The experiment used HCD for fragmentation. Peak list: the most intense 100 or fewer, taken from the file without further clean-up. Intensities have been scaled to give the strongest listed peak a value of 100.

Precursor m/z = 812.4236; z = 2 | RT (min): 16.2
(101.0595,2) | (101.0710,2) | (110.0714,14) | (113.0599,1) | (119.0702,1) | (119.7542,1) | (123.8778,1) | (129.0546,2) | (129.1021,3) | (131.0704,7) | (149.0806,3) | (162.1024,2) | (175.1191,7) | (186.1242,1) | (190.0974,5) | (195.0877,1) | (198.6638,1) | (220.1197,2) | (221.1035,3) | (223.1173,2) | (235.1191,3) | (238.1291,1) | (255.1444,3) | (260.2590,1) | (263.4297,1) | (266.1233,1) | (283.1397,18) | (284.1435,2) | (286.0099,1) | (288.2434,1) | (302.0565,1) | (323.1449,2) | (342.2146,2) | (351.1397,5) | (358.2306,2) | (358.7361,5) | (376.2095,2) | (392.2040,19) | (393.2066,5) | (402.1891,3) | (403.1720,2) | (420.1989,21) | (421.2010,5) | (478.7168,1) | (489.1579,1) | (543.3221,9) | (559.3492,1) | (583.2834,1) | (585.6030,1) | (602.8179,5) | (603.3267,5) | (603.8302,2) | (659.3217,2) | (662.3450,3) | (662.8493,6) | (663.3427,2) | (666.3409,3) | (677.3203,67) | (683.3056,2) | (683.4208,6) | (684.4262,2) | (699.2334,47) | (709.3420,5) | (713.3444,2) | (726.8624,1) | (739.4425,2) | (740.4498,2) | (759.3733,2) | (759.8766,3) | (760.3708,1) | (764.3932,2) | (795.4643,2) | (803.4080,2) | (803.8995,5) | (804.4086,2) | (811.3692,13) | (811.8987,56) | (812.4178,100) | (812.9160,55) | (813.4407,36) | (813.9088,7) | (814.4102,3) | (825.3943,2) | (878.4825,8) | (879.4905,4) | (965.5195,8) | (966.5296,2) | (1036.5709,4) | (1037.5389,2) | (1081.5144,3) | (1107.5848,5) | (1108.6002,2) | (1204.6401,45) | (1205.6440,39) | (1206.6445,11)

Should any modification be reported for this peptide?
Modifications to report: none.

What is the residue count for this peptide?
16 residues long.

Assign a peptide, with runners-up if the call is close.
1) PGQHPAASPTHPSAIR [confident]

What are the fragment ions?
| m/z | ion |
|---|---|
| 812.4178 | precursor++ |
| 812.9160 | precursor++ isotope |
| 1204.6401 | y12 |
| 1205.6440 | y12 isotope |
| 420.1989 | b4 |
| 392.2040 | a4 |
| 283.1397 | b3 |
| 110.0714 | imm. H |
| 1206.6445 | y12 2nd isotope |
| 543.3221 | y5 |
| 878.4825 | y8 |
| 965.5195 | y9 |
| 175.1191 | y1 |
| 662.8493 | y13-NH3++ |
| 602.8179 | y12++ |
| 1107.5848 | y11 |
| 803.8995 | precursor-NH3++ |
| 421.2010 | b4 isotope |
| 393.2066 | a4 isotope |
| 879.4905 | y8 isotope |
| 235.1191 | internal HP |
| 1081.5144 | b11 |
| 662.3450 | y13-H2O++ |
| 255.1444 | a3 |
| 402.1891 | b4-H2O |
| 764.3932 | y7-NH3 |
| 803.4080 | precursor-H2O++ |
| 659.3217 | b7 |
| 342.2146 | y3-NH3 |
| 804.4086 | precursor-NH3++ isotope |
| 323.1449 | internal GQH |
| 101.0710 | imm. Q |
| 966.5296 | y9 isotope |
| 403.1720 | b4-NH3 |
| 825.3943 | b9-H2O |
| 284.1435 | b3 isotope |
| 726.8624 | y14-NH3++ |
| 238.1291 | internal QH-CO |
| 266.1233 | internal QH |

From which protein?
Kinesin-1 heavy chain (KIF5B, P33176), residues 926 to 941.

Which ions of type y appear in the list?
y1, y5, y8, y9, y11 and y12.

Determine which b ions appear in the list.
b3, b4, b7 and b11.